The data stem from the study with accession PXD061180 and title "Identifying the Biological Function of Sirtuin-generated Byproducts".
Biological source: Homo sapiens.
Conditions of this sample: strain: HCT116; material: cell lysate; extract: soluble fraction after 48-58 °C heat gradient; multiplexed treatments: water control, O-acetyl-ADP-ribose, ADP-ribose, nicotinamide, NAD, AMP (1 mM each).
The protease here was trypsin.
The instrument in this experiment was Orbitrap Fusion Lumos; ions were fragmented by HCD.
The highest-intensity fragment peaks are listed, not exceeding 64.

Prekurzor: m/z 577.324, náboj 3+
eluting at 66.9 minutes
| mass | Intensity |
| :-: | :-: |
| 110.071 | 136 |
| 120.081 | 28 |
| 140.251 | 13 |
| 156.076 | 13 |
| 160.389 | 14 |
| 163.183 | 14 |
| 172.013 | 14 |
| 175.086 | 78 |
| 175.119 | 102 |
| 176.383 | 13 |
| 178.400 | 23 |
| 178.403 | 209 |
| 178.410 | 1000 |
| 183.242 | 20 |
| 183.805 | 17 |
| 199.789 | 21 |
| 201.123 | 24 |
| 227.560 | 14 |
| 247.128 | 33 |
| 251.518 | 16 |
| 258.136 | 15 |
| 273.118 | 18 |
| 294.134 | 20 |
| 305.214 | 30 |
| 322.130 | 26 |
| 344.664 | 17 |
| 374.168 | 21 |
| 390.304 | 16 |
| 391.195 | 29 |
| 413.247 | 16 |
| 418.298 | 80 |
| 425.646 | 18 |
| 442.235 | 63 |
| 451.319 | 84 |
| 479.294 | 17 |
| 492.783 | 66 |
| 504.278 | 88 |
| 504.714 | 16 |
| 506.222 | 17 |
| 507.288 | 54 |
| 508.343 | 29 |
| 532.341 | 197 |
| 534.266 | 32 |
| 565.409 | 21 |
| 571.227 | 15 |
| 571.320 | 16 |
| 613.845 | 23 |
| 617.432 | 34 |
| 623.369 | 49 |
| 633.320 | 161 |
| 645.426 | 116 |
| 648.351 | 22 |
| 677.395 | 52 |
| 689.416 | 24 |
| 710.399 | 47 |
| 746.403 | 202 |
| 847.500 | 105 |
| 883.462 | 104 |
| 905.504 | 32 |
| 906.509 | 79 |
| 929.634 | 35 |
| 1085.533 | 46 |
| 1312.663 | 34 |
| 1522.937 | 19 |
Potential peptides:
1. (tmtpro)-INLW(ox)HLEITDR (very likely)
Mods: a TMTpro tag on the N-terminus and oxidation on W4
Formula: C72[13C]7H125N19[15N]2O22
Bond coverage: 9 of 10
Precursor neutral mass: 1728.950 Da
Order taken from the database: T9-D10
Fragment assignments:
mz,ion
746.403,y6
532.341,b2
633.320,y5
110.071,H immonium
645.426,b3
847.500,b4
883.462,y7
175.119,y1
504.278,y4
418.298,b1
492.783,b5²⁺
442.235,y7²⁺
1085.533,y8
617.432,a3
1312.663,y10
534.266,y8-H2O²⁺
305.214,whole tag
391.195,y3
613.845,b7²⁺
374.168,y3-NH3
273.118,y2-NH3
571.320,precursor-H2O³⁺
390.304,a1